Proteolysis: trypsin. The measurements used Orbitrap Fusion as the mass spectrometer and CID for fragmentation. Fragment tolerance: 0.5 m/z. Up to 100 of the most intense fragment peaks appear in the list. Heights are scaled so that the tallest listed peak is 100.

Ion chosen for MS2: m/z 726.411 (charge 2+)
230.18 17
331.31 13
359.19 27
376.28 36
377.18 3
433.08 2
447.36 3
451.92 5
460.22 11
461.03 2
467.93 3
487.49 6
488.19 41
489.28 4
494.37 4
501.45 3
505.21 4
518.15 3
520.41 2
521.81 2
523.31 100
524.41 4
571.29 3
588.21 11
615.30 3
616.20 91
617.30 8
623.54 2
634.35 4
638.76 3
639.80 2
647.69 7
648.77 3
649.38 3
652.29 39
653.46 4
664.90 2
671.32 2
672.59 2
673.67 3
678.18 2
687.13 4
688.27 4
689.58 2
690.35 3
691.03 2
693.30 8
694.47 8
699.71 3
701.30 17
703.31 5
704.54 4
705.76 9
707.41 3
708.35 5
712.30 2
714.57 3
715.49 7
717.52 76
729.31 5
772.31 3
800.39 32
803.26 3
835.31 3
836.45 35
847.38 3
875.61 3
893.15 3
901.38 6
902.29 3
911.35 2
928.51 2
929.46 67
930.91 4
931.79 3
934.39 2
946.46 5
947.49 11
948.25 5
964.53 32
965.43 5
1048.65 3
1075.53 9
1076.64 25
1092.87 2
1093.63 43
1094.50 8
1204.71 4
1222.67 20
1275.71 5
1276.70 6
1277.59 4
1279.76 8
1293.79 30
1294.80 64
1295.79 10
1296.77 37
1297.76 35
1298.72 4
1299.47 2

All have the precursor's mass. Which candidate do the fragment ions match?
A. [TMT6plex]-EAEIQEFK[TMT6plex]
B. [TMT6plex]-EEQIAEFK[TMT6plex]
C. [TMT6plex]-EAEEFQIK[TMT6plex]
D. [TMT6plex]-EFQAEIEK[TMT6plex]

B

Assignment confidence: 0.99
Marked peaks:
- a(1), 331.31
- b(1), 359.19
- y(1), 376.28
- y(1) 13C, 377.18
- a(2), 460.22
- b(2), 488.19
- b(2) 13C, 489.28
- y(2), 523.31
- y(2) 13C, 524.41
- a(3), 588.21
- b(3), 616.20
- b(3) 13C, 617.30
- y(3)-H2O, 634.35
- y(3), 652.29
- y(3) 13C, 653.46
- a(4), 701.30
- b(4)-NH3, 712.30
- parent-H2O^2+, 717.52
- b(4), 729.31
- b(5), 800.39
- y(5), 836.45
- b(6)-H2O, 911.35
- b(6), 929.46
- y(6)-H2O, 946.46
- y(6)-NH3, 947.49
- y(6), 964.53
- y(6) 13C, 965.43
- y(7)-H2O, 1075.53
- b(7) or y(7)-NH3, 1076.64
- y(7), 1093.63
- y(7) 13C, 1094.50